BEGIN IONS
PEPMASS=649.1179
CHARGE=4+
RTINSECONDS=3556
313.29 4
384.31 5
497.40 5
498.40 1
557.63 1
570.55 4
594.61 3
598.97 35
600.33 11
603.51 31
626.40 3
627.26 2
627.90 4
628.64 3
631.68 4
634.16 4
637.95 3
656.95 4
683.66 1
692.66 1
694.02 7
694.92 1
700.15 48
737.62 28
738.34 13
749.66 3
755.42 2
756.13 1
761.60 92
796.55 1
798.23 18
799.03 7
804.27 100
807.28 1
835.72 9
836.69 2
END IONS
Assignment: ALQAIEGLKGDNEDQNVGIALLRR
ID confidence: very high, 99%
Precursor error: +17.0 ppm
Matched intensity: 49%
Cleavages seen: 10 of 23
Precursor neutral mass: 2592.442 Da
Assignments:
384.31	b4
497.40	b5
498.40	b5+i
570.55	y10(2+)
600.33	y16(3+)
626.40	b6
627.26	b6+i
627.90	y11(2+)
628.64	y5
700.15	y19(3+)
737.62	y20(3+)
749.66	y13(2+)
796.55	b8
804.27	y22(3+)
835.72	y15(2+)

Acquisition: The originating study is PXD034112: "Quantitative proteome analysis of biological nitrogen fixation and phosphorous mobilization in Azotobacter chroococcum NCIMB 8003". Sample conditions: organism: Azotobacter chroococcum; strain: NCIMB 8003; material: cells. Digested with trypsin. Instrument: Orbitrap Fusion (fragmentation by CID). Fragment masses are of low resolution, good to about 0.5 m/z.